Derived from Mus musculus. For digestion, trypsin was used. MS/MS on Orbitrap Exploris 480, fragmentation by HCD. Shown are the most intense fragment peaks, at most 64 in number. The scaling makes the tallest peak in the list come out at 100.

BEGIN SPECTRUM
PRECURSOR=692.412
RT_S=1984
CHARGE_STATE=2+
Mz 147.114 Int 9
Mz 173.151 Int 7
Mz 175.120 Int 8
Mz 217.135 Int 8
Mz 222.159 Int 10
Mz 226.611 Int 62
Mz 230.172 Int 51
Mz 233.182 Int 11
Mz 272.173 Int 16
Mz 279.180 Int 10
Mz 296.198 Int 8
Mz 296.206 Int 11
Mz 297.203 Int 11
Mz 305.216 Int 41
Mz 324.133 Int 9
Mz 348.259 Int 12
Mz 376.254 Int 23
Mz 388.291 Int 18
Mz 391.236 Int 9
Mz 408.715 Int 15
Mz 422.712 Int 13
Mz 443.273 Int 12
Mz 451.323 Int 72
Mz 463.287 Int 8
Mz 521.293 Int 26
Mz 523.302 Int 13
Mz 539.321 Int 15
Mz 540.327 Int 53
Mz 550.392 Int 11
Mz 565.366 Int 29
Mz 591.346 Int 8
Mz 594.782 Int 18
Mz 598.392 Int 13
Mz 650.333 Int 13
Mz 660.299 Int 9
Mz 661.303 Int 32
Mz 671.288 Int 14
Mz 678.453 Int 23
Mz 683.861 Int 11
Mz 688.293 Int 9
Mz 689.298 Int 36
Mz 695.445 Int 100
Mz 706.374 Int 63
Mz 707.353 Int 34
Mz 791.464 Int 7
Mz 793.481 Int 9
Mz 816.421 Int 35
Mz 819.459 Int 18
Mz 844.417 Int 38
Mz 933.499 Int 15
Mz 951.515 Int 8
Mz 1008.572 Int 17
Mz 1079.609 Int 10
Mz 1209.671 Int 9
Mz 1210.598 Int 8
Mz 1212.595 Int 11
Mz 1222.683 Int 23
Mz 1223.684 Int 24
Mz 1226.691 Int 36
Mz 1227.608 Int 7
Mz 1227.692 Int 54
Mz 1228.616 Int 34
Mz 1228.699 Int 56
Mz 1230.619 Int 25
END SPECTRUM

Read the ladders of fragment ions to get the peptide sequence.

The neutral mass is 1382.809 Da for the 2+ precursor at m/z 692.412.

Start at 19.018 (water plus a proton) and follow the y series from the C-terminus:
y1 451.323: +432.305 = K(+304.21)
y2 565.366: +114.043 = N
y3 678.453: +113.087 = L/I
y4 793.481: +115.028 = D
y6 1008.572: +215.091 = a gap (could be N + T, or Q + S, in either order)
Step from the final y ion to the whole peptide (MH+): 375.24 = A with the terminal +304.21

b ladder (N-terminus first), start = proton (1.007):
b1 376.254: +375.247 = A with the terminal +304.21
b2 463.287: +87.033 = S
b3 591.346: +128.059 = Q
b4 706.374: +115.028 = D
b5 819.459: +113.085 = L/I
b6 933.499: +114.040 = N
How far from the last b ion to MH+ minus water? 432.31 = K(+304.21)

The peptide in the match is (tmtpro)-ASQDINK(tmtpro), at 1382.801 Da by calculation. Note that the steps do not separate L from I.

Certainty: 0.99
Annotation: {"451.323": "y1", "565.366": "y2", "678.453": "y3", "793.481": "y4", "1008.572": "y6", "376.254": "b1", "463.287": "b2", "591.346": "b3", "706.374": "b4", "819.459": "b5", "933.499": "b6", "348.259": "a1", "791.464": "a5", "305.216": "whole tag"}